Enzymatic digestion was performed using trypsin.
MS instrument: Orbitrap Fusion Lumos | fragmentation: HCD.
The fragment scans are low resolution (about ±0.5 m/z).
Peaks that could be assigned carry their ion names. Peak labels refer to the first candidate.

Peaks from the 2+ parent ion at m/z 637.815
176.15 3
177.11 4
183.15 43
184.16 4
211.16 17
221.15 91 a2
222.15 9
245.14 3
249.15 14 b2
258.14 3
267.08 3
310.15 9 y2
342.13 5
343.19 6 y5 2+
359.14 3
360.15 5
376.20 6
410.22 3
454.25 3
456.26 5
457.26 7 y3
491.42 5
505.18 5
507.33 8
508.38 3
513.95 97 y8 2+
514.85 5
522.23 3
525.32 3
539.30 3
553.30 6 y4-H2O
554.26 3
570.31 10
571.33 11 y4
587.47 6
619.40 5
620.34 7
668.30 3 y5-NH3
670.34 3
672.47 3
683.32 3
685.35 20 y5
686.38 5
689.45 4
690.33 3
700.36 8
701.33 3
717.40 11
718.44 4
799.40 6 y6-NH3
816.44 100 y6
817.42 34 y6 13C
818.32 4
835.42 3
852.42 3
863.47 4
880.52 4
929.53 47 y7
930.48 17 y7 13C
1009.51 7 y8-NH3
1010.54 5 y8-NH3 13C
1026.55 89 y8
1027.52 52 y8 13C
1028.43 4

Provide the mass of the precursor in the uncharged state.
In daltons, 1273.615, from (m/z − 1.00728) × 2.

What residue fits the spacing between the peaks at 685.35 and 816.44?
Observed difference: 131.09. Matching residue: methionine (M). Residue mass: 131.04.

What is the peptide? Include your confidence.
TFPIMNNFYK - 0.99